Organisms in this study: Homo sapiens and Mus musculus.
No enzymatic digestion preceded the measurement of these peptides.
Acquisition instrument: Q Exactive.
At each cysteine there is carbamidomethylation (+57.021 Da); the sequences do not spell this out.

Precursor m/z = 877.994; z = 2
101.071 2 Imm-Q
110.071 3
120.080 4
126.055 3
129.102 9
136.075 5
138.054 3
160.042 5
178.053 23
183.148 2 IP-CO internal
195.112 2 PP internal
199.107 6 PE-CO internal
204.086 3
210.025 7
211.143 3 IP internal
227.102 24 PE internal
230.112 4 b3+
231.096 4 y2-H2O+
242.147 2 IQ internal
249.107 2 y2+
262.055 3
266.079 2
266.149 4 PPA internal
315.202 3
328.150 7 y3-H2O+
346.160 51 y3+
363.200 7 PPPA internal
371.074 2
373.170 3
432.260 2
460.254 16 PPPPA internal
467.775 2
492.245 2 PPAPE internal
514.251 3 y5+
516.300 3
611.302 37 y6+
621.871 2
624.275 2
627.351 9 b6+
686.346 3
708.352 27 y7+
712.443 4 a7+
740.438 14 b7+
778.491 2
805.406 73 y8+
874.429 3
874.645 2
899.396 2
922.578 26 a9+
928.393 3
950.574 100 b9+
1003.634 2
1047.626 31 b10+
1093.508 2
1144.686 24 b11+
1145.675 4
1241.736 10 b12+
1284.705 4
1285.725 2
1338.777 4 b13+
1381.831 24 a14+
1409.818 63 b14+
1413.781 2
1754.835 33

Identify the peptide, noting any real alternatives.
TAGIQRIPLPPPPAPET, probability 0.99